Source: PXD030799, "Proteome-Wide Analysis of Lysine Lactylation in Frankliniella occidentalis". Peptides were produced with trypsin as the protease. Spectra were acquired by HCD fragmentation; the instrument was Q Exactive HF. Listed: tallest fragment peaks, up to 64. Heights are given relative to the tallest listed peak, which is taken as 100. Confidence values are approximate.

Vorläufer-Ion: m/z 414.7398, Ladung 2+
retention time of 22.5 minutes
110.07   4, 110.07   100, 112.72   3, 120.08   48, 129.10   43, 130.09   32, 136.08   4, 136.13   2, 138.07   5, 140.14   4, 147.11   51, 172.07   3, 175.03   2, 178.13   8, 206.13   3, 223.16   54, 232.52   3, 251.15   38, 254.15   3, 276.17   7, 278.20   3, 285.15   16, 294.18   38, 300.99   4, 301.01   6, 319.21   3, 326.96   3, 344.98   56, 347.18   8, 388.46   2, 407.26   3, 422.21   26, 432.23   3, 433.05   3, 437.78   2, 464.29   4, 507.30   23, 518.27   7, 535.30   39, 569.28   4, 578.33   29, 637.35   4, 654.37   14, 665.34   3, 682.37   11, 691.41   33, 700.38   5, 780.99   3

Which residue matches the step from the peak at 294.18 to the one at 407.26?
The match is leucine or isoleucine (L/I): gap 113.08, residue mass 113.08.

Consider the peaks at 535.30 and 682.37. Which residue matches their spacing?
The interval measures 147.07 and matches phenylalanine (F), residue mass 147.07.

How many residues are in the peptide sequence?
7 residues long.

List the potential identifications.
HINGLFK (99%)

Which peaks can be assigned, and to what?
110.07  Imm-H
120.08  Imm-F
129.10  y1-H2O
130.09  y1-NH3
147.11  y1
172.07  internal NG
223.16  a2
251.15  b2
276.17  y2-H2O
285.15  internal ING
294.18  y2
347.18  b3-H2O
407.26  y3
422.21  b4
432.23  internal NGLF
464.29  y4
507.30  a5
518.27  b5-NH3
535.30  b5
578.33  y5
654.37  a6
665.34  b6-NH3
682.37  b6
691.41  y6

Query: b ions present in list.
b2, b4, b5 and b6.

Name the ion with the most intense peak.
mz=110.07; ion=Imm-H; description=the immonium ion of histidine

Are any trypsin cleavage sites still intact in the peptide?
Zero missed sites.

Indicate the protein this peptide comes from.
Allergen Cr-PI-like (LOC113214392, A0A6J1TCU3, Frankliniella occidentalis), residues 420 to 426.